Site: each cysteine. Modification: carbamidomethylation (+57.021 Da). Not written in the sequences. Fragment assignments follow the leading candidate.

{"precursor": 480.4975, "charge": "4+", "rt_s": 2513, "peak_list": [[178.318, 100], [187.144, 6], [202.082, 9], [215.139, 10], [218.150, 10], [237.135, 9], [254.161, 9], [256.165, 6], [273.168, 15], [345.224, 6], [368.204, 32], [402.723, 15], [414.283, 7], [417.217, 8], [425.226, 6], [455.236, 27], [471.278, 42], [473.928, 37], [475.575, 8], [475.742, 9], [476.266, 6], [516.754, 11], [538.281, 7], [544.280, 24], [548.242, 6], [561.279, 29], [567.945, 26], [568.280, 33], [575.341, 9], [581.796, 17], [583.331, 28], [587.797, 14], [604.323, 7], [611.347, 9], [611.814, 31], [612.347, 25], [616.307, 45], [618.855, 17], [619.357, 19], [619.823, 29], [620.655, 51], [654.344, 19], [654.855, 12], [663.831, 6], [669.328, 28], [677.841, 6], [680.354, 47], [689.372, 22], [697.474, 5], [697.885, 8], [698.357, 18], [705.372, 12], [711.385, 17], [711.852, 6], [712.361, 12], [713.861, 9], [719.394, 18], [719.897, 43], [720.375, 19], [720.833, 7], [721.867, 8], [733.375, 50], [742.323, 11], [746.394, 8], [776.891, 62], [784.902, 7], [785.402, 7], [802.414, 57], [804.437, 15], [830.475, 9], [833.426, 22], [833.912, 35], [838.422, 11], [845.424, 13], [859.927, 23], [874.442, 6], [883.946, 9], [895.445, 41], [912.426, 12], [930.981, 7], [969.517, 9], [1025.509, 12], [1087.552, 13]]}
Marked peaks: 218.15 is y2; 425.23 is y8^2+; 619.82 is y11^2+; 784.90 is y14^2+; 561.28 is z5; 689.37 is z6; 746.39 is z7; 833.43 is z8; 417.22 is z8^2+; 538.28 is z10^2+; 611.81 is z11^2+; 669.33 is z12^2+; 733.38 is z13^2+; 776.89 is z14^2+; 833.91 is z15^2+; 237.14 is b2; 567.95 is b15^3+; 254.16 is c2; 368.20 is c3; 455.24 is c4; 583.33 is c5; 698.36 is c6; 845.42 is c7; 1087.55 is c9; 544.28 is c9^2+; 587.80 is c10^2+; 616.31 is c11^2+; 680.35 is c12^2+; 802.41 is c14^2+; 859.93 is c15^2+; 895.45 is c16^2+; 202.08 is NS internal; 568.28 is b15^3+ iso1; 785.40 is y14^2+ iso1
What it could be:
1. HVNSKDFLESGKFPDAK 99%
Modified residues: none
Molecular formula: C86H131N23O27
Theoretical neutral mass: 1917.9585 Da
Precursor error: +1.3 ppm
Explained intensity: 53%
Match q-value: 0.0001
Measured neutral mass: 1917.961 Da

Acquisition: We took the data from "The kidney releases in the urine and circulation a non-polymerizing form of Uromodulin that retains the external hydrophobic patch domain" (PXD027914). Recorded for this sample: organism: Homo sapiens; method: Orbitrap Fusion Lumos, trypsin digest, EThcD. Proteolytic enzyme: trypsin. How were the ions fragmented? By EThcD.